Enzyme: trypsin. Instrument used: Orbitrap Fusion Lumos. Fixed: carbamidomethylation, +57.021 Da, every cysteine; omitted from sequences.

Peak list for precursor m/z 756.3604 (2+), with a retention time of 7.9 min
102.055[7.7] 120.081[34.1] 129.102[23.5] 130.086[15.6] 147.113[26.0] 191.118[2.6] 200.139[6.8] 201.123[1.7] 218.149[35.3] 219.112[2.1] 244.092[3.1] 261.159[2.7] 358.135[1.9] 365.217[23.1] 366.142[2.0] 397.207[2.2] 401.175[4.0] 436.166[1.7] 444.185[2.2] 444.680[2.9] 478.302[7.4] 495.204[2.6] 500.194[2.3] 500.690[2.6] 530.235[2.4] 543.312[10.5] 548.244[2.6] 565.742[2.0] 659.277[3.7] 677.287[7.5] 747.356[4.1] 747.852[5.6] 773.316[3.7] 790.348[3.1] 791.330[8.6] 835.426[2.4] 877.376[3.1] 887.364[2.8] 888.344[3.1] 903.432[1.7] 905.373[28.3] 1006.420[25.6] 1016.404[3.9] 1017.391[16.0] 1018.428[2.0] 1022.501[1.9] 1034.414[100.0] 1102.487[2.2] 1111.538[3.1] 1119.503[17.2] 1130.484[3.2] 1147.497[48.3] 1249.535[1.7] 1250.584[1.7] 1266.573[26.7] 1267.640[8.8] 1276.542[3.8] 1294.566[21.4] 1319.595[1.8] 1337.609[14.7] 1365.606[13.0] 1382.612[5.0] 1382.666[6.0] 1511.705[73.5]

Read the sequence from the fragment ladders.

The neutral mass of the precursor (m/z 756.3604, 2+) is 1510.706 Da.

y ladder from the C-terminus, baseline water + proton = 19.018:
y1 147.113: +128.095 = K
y2 218.149: +71.036 = A
y3 365.217: +147.068 = F
y4 478.302: +113.085 = L/I
y(n) 835.426: +357.124 = a gap, not read here
y(n) 1111.538: +276.112 = a gap that could be E + F
y(n) 1267.640: +156.102 = R
y(n) 1382.666: +115.026 = D
What remains between the final y ion and the whole peptide (MH+)? 129.05 = E

b ions in order from the N-terminus, measured from a proton (1.007):
b(n) 401.175: +400.168 = a gap, not read here
b(n) 548.244: +147.069 = F
b(n) 677.287: +129.043 = E
b(n) 791.330: +114.043 = N
b(n) 905.373: +114.043 = N
b(n) 1034.414: +129.041 = E
b(n) 1147.497: +113.083 = L/I
b(n) 1294.566: +147.069 = F
b(n) 1365.606: +71.040 = A
From the final b ion to the full peptide (MH+, water subtracted): 128.10 = K

Spectrum assigned to EDRFENNELFAK (calc. 1510.705 Da). The ladders do not distinguish L from I.

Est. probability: 0.99
Peak annotations: 102.055 a1, 120.081 imm F, 129.102 y1-H2O, 130.086 y1-NH3, 147.113 y1, 191.118 internal-FA-CO, 200.139 y2-H2O, 201.123 y2-NH3, 218.149 y2, 219.112 internal-FA, 244.092 internal-EN, 261.159 internal-LF, 358.135 internal-ENN, 365.217 y3, 401.175 b3, 444.185 b7-H2O 2+, 444.680 b7-NH3 2+, 478.302 y4, 530.235 b4-H2O, 548.244 b4, 565.742 b9-NH3 2+, 659.277 b5-H2O, 677.287 b5, 747.356 p-H2O 2+, 747.852 p-NH3 2+, 773.316 b6-H2O, 791.330 b6, 835.426 y7, 877.376 a7, 887.364 b7-H2O, 888.344 b7-NH3, 905.373 b7, 1006.420 a8, 1016.404 b8-H2O, 1017.391 b8-NH3, 1034.414 b8, 1111.538 y9, 1119.503 a9, 1147.497 b9, 1266.573 a10, 1267.640 y10, 1294.566 b10, 1337.609 a11, 1365.606 b11, 1382.666 y11, 1511.705 p